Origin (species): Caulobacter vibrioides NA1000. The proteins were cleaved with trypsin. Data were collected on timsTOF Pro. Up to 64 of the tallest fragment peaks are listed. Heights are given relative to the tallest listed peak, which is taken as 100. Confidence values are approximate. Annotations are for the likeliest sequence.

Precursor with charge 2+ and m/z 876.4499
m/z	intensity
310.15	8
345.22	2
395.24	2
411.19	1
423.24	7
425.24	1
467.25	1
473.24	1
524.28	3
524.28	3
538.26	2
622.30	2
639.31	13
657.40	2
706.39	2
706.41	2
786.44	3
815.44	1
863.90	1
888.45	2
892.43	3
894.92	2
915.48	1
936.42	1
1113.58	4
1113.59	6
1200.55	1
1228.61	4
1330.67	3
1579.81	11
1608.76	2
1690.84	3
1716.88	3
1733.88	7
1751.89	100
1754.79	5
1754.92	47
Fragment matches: {"b3": 310.15, "y3": 345.22, "a4": 395.24, "b4": 423.24, "b5": 524.28, "b6": 639.31, "y6": 657.40, "y7": 786.44, "y8": 915.48, "y10": 1113.59, "y11": 1228.61, "y14": 1579.81, "precursor": 1751.89}
Peptide: TAHLTDPTEEQLALGR (secure, 99%)
PTMs: none; Molecular formula: C74H122N22O27; Mass error: +0.2 ppm; Intensity explained: 62%; Source protein: BetA-family choline dehydrogenase (CCNA_01706, A0A0H3C822); Precursor neutral mass: 1750.885 Da